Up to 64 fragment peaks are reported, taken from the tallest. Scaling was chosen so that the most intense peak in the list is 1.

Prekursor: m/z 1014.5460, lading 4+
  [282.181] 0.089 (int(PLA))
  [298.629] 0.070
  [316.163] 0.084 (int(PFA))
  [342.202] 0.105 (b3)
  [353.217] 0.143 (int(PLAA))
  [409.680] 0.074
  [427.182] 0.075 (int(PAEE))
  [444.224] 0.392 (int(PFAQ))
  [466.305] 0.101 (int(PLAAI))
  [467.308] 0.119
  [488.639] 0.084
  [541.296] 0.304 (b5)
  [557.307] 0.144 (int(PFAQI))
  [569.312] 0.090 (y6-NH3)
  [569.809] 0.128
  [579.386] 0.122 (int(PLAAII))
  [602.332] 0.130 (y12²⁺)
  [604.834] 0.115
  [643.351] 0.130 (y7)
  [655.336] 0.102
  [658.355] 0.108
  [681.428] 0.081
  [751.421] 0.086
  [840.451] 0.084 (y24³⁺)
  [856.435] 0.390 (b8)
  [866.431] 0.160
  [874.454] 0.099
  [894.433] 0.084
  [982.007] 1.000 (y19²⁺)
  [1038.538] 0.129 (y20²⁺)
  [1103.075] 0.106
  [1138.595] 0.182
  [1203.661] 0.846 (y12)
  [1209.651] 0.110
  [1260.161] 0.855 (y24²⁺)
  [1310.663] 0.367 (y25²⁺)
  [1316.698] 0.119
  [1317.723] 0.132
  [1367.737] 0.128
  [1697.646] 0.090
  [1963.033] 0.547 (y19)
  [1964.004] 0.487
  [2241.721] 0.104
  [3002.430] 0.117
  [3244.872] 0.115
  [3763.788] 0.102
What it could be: {"DLLQASDIPLAAIITPFAQIPAEEGYLPIVNHGASGPVR as its M+1 isotope": 0.55}

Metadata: The material is from Nematostella vectensis. Proteins were proteolysed with trypsin. Instrument and fragmentation method: Q Exactive, HCD.